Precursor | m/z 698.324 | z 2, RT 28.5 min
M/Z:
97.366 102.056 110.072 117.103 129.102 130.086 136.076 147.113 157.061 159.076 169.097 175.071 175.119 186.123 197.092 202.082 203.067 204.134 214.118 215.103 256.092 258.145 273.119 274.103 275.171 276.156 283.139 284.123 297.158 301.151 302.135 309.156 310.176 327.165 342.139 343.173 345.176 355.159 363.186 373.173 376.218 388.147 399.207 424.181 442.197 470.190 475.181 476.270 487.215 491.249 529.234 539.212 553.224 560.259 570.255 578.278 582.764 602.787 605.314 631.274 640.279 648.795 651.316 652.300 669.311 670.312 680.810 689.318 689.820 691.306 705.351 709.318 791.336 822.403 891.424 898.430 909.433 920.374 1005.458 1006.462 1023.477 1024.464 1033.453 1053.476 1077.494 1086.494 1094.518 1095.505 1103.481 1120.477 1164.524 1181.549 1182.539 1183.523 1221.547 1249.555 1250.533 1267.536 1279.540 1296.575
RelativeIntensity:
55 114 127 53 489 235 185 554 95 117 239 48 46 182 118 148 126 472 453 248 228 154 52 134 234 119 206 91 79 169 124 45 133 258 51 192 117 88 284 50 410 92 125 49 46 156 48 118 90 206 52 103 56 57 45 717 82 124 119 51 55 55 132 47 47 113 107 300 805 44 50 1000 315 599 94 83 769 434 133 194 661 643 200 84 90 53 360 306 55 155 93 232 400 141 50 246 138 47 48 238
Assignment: none found

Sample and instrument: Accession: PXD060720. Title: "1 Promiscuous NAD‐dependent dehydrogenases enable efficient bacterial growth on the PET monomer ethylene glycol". The biological material was derived from Paracoccus denitrificans SD1. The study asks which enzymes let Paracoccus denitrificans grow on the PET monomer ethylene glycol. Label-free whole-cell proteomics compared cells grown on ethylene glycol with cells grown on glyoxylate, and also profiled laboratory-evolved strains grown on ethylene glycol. Sample conditions: material: cells. Enzyme used for proteolysis: trypsin. Which instrument and fragmentation? Orbitrap Exploris 480 and HCD.